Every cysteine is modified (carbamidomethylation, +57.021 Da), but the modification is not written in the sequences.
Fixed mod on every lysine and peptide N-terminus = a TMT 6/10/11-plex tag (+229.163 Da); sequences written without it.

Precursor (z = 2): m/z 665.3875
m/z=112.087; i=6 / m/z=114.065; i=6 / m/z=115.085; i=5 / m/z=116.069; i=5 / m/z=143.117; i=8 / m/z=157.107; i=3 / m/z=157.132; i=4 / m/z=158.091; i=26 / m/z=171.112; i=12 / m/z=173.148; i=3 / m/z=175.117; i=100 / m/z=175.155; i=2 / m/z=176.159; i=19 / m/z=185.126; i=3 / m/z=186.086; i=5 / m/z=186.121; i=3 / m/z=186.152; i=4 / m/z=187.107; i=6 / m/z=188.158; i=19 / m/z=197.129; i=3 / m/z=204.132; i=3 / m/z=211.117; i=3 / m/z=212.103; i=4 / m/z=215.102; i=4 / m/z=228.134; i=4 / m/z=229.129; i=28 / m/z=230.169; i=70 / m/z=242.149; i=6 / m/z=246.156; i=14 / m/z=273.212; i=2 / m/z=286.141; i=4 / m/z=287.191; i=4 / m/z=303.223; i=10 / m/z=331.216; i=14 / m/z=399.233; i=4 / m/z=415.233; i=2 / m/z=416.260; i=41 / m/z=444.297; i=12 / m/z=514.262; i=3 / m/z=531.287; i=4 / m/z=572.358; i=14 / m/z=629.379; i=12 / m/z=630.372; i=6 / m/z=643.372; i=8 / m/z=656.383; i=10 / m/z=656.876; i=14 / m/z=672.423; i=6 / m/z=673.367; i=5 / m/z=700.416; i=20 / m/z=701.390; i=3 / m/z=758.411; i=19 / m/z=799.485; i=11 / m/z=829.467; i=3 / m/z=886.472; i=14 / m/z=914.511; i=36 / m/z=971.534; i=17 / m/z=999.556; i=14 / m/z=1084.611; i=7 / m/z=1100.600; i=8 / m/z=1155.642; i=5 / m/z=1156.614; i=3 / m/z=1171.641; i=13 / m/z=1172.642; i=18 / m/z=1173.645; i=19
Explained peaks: {"112.087": "imm(R-NH3)", "143.117": "AV-CO internal", "157.107": "y1-H2O+", "157.132": "LA-CO internal", "158.091": "y1-NH3+", "171.112": "AV internal", "175.117": "y1+", "185.126": "LA internal", "186.086": "QG internal", "187.107": "VD-CO internal", "215.102": "VD internal", "228.134": "GAV internal", "229.129": "y2-NH3+", "230.169": "tag ion", "242.149": "LQ internal", "246.156": "y2+", "286.141": "AVD internal", "303.223": "a1+", "331.216": "b1+", "399.233": "y4-NH3+", "416.260": "y4+", "444.297": "b2+", "514.262": "y5-NH3+", "531.287": "y5+", "572.358": "b3+", "629.379": "b4+", "656.383": "parent-H2O++", "656.876": "parent-NH3++", "672.423": "a5+", "700.416": "b5+", "701.390": "y7+", "758.411": "y8+", "799.485": "b6+", "886.472": "y9+", "914.511": "b7+", "971.534": "b8+", "999.556": "y10+", "1084.611": "b9+", "1155.642": "b10+"}
Proposed peptide: TLQGAVDGLAR
ID confidence: 99%
Other possibilities: none close
PTMs: only the fixed ones
Formula: C54[13C]4H101N16[15N]O18
Protein match: Protein with predicted nucleoside-diphosphate-sugar epimerase activity (HaLaN_19749, A0A6A0A0M2)
Residues: 35-45
Measured neutral mass: 1328.760 Da

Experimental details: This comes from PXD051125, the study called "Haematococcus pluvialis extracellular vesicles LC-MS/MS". The study profiles the proteins of extracellular vesicles isolated from the culture medium of the microalga Haematococcus pluvialis at three growth stages (green vegetative motile, green nonmotile, red nonmotile cyst), grown under high light and sodium acetate stress. Two biological replicates per stage were TMT-labelled, pooled, and fractionated by HPLC before LC-MS/MS. EVs isolated from culture medium; proteins extracted with an exosome protein kit, reduced with DTT, alkylated with iodoacetamide, trypsin digested, C18 desalted, TMT labelled, HPLC fractionated, LC-MS/MS, MaxQuant. Sample conditions: organism: Haematococcus pluvialis; material: extracellular vesicles from culture medium; treatment: high light (350 µmol/m2/s) and sodium acetate (45 mM) stress; extract: exosome protein extraction kit, tryptic peptides; method: TMT labelling, HPLC fractionation, LC-MS/MS. Proteins were subjected to digestion with trypsin.